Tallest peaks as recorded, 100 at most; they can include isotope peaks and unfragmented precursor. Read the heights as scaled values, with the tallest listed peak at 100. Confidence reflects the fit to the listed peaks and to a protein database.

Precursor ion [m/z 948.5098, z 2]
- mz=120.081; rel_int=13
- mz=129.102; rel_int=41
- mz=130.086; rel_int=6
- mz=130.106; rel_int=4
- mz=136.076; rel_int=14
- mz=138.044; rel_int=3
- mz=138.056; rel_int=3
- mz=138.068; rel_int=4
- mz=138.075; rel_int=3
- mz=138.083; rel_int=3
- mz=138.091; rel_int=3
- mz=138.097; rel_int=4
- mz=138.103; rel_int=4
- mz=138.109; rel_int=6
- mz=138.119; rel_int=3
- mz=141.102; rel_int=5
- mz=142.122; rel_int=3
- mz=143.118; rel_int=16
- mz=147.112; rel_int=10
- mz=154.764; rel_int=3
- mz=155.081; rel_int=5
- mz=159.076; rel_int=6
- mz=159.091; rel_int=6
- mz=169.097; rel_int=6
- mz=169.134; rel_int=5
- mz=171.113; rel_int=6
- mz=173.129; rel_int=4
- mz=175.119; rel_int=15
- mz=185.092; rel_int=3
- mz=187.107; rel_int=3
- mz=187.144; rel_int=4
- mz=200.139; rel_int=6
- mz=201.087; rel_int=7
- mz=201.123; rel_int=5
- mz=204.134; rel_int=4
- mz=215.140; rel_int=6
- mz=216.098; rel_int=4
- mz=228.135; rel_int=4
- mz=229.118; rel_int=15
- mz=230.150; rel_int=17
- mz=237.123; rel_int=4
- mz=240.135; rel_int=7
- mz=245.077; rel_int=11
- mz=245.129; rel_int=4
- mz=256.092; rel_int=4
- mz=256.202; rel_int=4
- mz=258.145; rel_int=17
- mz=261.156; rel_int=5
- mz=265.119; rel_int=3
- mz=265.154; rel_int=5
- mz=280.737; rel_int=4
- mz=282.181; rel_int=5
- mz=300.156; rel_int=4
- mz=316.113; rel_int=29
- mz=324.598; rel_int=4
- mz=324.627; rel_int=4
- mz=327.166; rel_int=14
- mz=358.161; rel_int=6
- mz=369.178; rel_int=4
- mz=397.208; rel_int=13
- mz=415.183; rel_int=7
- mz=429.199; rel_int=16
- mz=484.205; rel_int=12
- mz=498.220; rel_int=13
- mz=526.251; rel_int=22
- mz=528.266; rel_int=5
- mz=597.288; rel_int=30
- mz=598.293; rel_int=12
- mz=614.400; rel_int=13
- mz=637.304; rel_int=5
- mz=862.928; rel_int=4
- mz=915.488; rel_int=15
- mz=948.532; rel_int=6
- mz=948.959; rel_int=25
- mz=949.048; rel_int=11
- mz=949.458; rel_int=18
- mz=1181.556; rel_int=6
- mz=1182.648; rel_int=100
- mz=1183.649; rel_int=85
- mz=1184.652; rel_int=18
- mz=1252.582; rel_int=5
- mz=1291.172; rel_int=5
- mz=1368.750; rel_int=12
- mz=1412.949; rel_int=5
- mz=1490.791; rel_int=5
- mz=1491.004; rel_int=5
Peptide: LDEAVSVPAVGEDQVLVR
Confidence: probable
Modified residues: none
Chemical formula: C82H138N22O29
Monoisotopic mass: 1895.0000 Da
Precursor mass error: +2.7 ppm
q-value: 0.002
Neutral mass: 1895.005 Da
Peak identities: {"175.119": "y1", "201.123": "a2", "228.135": "internal-AVG", "229.118": "b2", "240.135": "internal-AVS-H2O", "258.145": "internal-AVS", "300.156": "internal-EAV", "316.113": "internal-DEA", "358.161": "b3", "415.183": "internal-DEAV", "429.199": "b4", "528.266": "b5", "597.288": "b6-H2O", "598.293": "b6-H2O M+1", "614.400": "y5", "915.488": "y8", "1182.648": "y11", "1183.649": "y11 M+1", "1184.652": "y11 M+2", "1368.750": "y13"}

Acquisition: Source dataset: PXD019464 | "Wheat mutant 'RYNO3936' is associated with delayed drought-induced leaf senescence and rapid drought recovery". This one is from Triticum aestivum. Conditions of this sample: material: leaf. Enzyme used for proteolysis: trypsin. Instrument used: Orbitrap Fusion.